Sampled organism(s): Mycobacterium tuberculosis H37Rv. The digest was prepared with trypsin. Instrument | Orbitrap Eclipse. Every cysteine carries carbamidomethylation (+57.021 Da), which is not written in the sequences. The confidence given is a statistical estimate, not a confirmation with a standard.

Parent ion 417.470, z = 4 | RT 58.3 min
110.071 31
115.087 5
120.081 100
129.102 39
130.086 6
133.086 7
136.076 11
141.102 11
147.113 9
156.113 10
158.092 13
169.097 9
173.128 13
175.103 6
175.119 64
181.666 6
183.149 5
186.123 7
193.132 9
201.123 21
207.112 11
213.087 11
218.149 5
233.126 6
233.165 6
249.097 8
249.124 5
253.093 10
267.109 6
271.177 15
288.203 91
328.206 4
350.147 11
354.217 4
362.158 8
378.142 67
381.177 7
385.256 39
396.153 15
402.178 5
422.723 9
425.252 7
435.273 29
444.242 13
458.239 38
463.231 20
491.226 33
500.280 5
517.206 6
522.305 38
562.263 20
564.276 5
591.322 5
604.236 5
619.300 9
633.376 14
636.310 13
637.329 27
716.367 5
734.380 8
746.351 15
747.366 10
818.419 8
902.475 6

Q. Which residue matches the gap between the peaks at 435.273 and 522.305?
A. It works out to 87.032, which fits serine (S) (residue mass 87.032).

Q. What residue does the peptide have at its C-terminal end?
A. Residue: arginine (R).

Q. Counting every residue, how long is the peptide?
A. Length: 15 residues.

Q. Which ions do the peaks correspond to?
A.
imm H 110.071
imm F 120.081
internal PA-CO 141.102
y1-NH3+ 158.092
internal PA 169.097
y1+ 175.119
internal GK 186.123
internal PD 213.087
internal EH-H2O 249.097
internal EH 267.109
y2-NH3+ 271.177
y2+ 288.203
internal AGKP 354.217
b3-H2O+ 378.142
internal PAPD 381.177
b3+ 396.153
b8-H2O++ 422.723
y3+ 435.273
b9-H2O++ 458.239
b4-H2O+ 491.226
y4+ 522.305
b5-H2O+ 562.263
b11-H2O++ 564.276
y5+ 637.329
y6-H2O+ 716.367
y6+ 734.380
y8+ 902.475

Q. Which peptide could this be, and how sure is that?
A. {"EEHIAGKPAPDSFLR": "99%"}
Likely also present: TYHDSFDPIR [z=3] - y3+ 385.256, b3+ 402.178, y4+ 500.280, b4+ 517.206, b5+ 604.236